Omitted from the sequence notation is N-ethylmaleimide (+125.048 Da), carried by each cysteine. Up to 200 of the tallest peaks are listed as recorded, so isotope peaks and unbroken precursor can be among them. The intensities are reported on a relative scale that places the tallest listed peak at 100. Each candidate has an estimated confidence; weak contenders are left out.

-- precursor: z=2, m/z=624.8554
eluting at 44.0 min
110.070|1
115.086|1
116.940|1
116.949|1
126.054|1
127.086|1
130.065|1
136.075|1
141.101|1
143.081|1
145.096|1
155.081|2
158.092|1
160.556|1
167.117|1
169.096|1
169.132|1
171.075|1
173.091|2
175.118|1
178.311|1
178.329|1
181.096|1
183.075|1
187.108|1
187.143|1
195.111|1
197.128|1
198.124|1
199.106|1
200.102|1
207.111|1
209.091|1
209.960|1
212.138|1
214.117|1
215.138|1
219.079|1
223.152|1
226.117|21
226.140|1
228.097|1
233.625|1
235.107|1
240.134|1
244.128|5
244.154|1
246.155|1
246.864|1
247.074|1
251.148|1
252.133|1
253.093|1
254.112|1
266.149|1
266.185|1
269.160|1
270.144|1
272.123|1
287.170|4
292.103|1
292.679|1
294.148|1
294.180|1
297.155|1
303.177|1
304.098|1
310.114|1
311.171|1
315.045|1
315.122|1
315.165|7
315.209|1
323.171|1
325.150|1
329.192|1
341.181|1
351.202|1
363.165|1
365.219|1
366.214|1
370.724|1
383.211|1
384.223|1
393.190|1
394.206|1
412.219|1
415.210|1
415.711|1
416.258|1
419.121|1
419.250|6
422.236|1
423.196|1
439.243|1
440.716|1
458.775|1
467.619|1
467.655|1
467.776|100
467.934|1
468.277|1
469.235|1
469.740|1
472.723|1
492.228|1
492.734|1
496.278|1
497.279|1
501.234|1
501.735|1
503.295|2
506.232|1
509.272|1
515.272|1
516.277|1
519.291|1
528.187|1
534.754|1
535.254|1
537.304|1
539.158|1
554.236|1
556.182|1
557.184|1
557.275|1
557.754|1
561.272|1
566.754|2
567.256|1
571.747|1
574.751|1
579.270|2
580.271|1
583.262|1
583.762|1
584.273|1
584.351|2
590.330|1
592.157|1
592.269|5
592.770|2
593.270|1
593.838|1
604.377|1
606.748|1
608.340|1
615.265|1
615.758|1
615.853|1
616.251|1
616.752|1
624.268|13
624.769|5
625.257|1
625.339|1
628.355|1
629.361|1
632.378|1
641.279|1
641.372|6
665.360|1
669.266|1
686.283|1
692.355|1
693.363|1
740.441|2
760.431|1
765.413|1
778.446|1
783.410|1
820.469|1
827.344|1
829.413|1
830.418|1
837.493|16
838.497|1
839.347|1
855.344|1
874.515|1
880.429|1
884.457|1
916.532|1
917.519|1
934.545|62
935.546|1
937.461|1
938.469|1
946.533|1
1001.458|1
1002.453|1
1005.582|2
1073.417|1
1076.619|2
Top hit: ATAAPPVGPALGAR
Certainty: 0.99
Precursor error: -1.9 ppm
Measured neutral mass: 1247.696 Da
Peaks accounted for: 115.086 AA-CO internal, 141.101 AP-CO internal, 143.081 AA internal, 145.096 a2, 155.081 b2-H2O, 158.092 y1-NH3, 167.117 PP-CO internal, 169.096 AP internal, 169.132 PV-CO internal, 173.091 b2, 175.118 y1, 195.111 PP internal, 197.128 PV internal, 226.117 b3-H2O, 240.134 AAP internal, 244.128 b3, 246.155 y2, 266.149 APP internal, 287.170 a4, 294.180 PPV internal, 297.155 b4-H2O, 303.177 y3, 315.165 b4, 341.181 TAAP internal, 351.202 PPVG internal, 365.219 APPV internal, 370.724 y8 2+, 384.223 a5, 394.206 b5-H2O, 412.219 b5, 416.258 y4, 419.250 y9 2+, 422.236 PVGPA internal, 467.776 y10 2+, 468.277 y10 2+ iso1, 503.295 y11 2+, 509.272 b6, 519.291 PPVGPA internal, 584.351 y6, 590.330 b7-H2O, 608.340 b7, 615.853 p-H2O 2+, 641.372 y7, 665.360 b8, 740.441 y8, 820.469 y9-NH3, 837.493 y9, 838.497 y9 iso1, 917.519 y10-NH3, 934.545 y10, 935.546 y10 iso1, 946.533 b11, 1005.582 y11, 1076.619 y12

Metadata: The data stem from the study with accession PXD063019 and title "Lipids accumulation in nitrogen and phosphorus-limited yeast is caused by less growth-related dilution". The study's record names Yarrowia lipolytica and Rhodotorula toruloides. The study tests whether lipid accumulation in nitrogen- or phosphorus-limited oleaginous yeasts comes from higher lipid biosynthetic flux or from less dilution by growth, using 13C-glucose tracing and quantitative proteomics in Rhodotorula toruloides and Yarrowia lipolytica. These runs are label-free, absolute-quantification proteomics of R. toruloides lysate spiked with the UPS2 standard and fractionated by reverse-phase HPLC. The sample: strain: IFO0880; material: cells; method: label-free data-dependent acquisition, Orbitrap Fusion Lumos. Digest: trypsin. The experiment used HCD for fragmentation.